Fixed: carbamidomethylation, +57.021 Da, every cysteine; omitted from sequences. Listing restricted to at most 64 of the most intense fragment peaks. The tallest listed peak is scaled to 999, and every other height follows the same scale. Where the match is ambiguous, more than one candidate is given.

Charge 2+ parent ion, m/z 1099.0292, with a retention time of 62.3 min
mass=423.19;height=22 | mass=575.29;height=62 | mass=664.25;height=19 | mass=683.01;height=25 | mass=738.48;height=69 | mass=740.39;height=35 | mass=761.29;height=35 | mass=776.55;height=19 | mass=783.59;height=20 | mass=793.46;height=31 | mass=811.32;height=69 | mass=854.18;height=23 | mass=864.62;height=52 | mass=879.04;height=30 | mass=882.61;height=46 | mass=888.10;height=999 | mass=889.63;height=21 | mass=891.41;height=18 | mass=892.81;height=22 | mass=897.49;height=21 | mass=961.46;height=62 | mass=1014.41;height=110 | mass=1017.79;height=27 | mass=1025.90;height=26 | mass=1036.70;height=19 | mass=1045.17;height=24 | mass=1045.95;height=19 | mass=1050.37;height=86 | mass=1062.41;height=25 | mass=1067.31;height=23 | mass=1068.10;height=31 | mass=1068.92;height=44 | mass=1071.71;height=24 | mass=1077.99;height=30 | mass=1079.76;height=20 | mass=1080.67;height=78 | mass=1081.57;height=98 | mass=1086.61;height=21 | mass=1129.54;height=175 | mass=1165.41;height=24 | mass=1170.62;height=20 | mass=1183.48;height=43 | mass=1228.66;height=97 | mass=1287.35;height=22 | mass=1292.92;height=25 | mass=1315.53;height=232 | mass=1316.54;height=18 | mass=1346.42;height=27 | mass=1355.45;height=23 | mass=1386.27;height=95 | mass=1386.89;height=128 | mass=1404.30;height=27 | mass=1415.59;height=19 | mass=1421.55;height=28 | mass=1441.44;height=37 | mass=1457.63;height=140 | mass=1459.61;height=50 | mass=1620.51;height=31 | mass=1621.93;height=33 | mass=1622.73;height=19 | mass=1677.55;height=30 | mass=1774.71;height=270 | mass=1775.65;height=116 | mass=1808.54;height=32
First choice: AFGFPGYAASVDYIYGELEK, probability 99%
Mass error: +1.1 ppm | Cleavages seen: 11 of 19 | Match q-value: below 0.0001 | Observed mass: 2196.044 Da
Ion assignments:
mass=423.19;height=22 = b4 | mass=575.29;height=62 = y5 | mass=664.25;height=19 = none | mass=683.01;height=25 = none | mass=738.48;height=69 = y6 | mass=740.39;height=35 = b7 | mass=761.29;height=35 = none | mass=776.55;height=19 = none | mass=783.59;height=20 = none | mass=793.46;height=31 = b8-H2O | mass=811.32;height=69 = b8 | mass=854.18;height=23 = none | mass=864.62;height=52 = none | mass=879.04;height=30 = none | mass=882.61;height=46 = none | mass=888.10;height=999 = y16++ | mass=889.63;height=21 = none | mass=891.41;height=18 = none | mass=892.81;height=22 = none | mass=897.49;height=21 = none | mass=961.46;height=62 = y17++ | mass=1014.41;height=110 = y8 | mass=1017.79;height=27 = none | mass=1025.90;height=26 = none | mass=1036.70;height=19 = none | mass=1045.17;height=24 = none | mass=1045.95;height=19 = none | mass=1050.37;height=86 = b11-H2O | mass=1062.41;height=25 = none | mass=1067.31;height=23 = none | mass=1068.10;height=31 = none | mass=1068.92;height=44 = none | mass=1071.71;height=24 = none | mass=1077.99;height=30 = none | mass=1079.76;height=20 = none | mass=1080.67;height=78 = none | mass=1081.57;height=98 = none | mass=1086.61;height=21 = none | mass=1129.54;height=175 = y9 | mass=1165.41;height=24 = b12-H2O | mass=1170.62;height=20 = none | mass=1183.48;height=43 = b12 | mass=1228.66;height=97 = y10 | mass=1287.35;height=22 = none | mass=1292.92;height=25 = none | mass=1315.53;height=232 = y11 | mass=1316.54;height=18 = y11 isotope | mass=1346.42;height=27 = b13 | mass=1355.45;height=23 = none | mass=1386.27;height=95 = none | mass=1386.89;height=128 = y12 | mass=1404.30;height=27 = none | mass=1415.59;height=19 = none | mass=1421.55;height=28 = none | mass=1441.44;height=37 = none | mass=1457.63;height=140 = y13 | mass=1459.61;height=50 = b14 | mass=1620.51;height=31 = none | mass=1621.93;height=33 = none | mass=1622.73;height=19 = none | mass=1677.55;height=30 = none | mass=1774.71;height=270 = y16 | mass=1775.65;height=116 = y16 isotope | mass=1808.54;height=32 = none

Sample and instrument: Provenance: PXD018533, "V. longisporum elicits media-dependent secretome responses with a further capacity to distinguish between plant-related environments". This sample is of Verticillium longisporum origin. Conditions of this sample: strain: Vl43; material: culture supernatant (exoproteome); medium: simulated xylem medium; time: 4 days in test medium after 4 days pre-culture. Digestion protease: trypsin. The fragmentation method was CID, and the measurements were made on LTQ Orbitrap Velos. Low-resolution MS/MS; allow 0.5 m/z on fragment masses.